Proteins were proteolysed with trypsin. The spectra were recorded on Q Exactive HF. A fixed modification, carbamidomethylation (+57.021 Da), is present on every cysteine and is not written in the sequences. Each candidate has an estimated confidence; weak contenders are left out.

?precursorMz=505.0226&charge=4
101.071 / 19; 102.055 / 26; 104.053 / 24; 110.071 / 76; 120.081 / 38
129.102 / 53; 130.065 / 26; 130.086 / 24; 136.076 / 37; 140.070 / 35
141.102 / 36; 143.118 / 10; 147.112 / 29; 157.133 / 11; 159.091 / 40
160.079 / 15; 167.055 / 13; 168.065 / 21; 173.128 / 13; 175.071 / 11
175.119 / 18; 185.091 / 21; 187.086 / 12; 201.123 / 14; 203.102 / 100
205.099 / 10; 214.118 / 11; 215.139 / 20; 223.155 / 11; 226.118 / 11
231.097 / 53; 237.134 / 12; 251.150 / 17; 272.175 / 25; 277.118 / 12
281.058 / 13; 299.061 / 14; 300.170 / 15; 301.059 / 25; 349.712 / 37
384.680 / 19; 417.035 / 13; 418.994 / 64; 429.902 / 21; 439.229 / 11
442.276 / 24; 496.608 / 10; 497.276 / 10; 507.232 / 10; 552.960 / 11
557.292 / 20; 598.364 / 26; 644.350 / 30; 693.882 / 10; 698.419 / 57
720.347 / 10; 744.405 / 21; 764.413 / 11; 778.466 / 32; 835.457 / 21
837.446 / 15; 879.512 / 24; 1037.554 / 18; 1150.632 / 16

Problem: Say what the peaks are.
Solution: 147.112 y1+ +K; 698.419 y6+; 349.712 y6++; 1037.554 y9+ +AMH; 1150.632 y10+ +L; 644.350 y11++ +H; 429.902 y11+++; 693.882 y12++ +V; 744.405 y13++ +T; 496.608 y13+++; 837.446 y14++ +W; 231.097 b2+ +TE; 129.102 y1-H2O+; 130.086 y1-NH3+; 203.102 a2+; 439.229 int(PQVN); 101.071 immonium Q; 102.055 immonium E; 104.053 immonium M; 110.071 immonium H; 159.091 immonium W

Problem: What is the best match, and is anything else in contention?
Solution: {"TELWTVHLAMHPQVNLK": "firm"}

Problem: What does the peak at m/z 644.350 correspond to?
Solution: The ion y11++ gives the peak at m/z 644.350; it corresponds to the last 11 residues (HLAMHPQVNLK), charge 2+.

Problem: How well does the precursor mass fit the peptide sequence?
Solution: Theory gives m/z 505.0227; the error is then -0.1 ppm.

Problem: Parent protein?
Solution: Fascin (LOC116297236, A0A6P8I187, Actinia tenebrosa), residues 117 to 133.